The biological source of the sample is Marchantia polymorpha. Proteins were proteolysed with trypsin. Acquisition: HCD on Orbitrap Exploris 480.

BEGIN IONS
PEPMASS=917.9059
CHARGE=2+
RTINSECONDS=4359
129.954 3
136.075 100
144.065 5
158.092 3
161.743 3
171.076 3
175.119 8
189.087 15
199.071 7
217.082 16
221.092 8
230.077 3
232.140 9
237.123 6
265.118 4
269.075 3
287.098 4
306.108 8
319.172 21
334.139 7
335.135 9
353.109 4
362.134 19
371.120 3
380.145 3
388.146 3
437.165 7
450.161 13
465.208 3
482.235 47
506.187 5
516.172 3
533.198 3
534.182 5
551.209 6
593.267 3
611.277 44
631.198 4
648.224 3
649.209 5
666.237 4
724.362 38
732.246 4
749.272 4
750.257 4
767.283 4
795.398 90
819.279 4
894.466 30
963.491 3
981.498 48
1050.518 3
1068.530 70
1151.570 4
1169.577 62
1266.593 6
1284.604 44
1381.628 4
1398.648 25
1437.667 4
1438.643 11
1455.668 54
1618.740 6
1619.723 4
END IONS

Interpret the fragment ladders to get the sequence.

Neutral precursor mass: 1833.797 Da, from m/z 917.9059 at charge 2+.

y series, reading in from the C-terminus, initial value water plus a proton (19.018):
y1 175.119: +156.101 = R
y2 232.140: +57.021 = G
y3 319.172: +87.032 = S
y4 482.235: +163.063 = Y
y5 611.277: +129.042 = E
y6 724.362: +113.085 = L/I
y7 795.398: +71.036 = A
y8 894.466: +99.068 = V
y9 981.498: +87.032 = S
y10 1068.530: +87.032 = S
y11 1169.577: +101.047 = T
y12 1284.604: +115.027 = D
y13 1398.648: +114.044 = N
y14 1455.668: +57.020 = G
y15 1618.740: +163.072 = Y
Spacing between the final y ion and MH+: 216.06 = a gap consistent with D + T, or E + S

With a proton (1.007) as the starting point, the b ladder from the N-terminus reads:
b2 217.082: +216.075 = a gap consistent with D + T, or E + S
b3 380.145: +163.063 = Y
b4 437.165: +57.020 = G
b5 551.209: +114.044 = N
b6 666.237: +115.028 = D
b7 767.283: +101.046 = T

What the steps support is [gap 216.075]YGNDTSSVALEYSGR; they leave the rest open. Mass does not tell L from I, so L stands for either.

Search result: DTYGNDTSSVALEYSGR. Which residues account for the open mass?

216.075 = DT (calculated 216.075)
Its calculated mass is 1833.802 Da, and the precursor gives 1833.797.

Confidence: high
Assignments: 175.119: y1; 232.140: y2; 319.172: y3; 482.235: y4; 611.277: y5; 724.362: y6; 795.398: y7; 894.466: y8; 981.498: y9; 1068.530: y10; 1169.577: y11; 1284.604: y12; 1398.648: y13; 1455.668: y14; 1618.740: y15; 217.082: b2; 380.145: b3; 437.165: b4; 551.209: b5; 666.237: b6; 767.283: b7; 158.092: y1-NH3; 465.208: y4-NH3; 593.267: y5-H2O; 963.491: y9-H2O; 1050.518: y10-H2O; 1151.570: y11-H2O; 1266.593: y12-H2O; 1381.628: y13-NH3; 1437.667: y14-H2O; 1438.643: y14-NH3; 199.071: b2-H2O; 362.134: b3-H2O; 533.198: b5-H2O; 534.182: b5-NH3; 648.224: b6-H2O; 649.209: b6-NH3; 749.272: b7-H2O; 750.257: b7-NH3; 189.087: a2; 221.092: internal YG; 230.077: internal ND; 237.123: internal TY-CO; 265.118: internal TY; 287.098: internal GND; 335.135: internal YGN; 388.146: internal GNDT; 450.161: internal YGND; 136.075: Imm-Y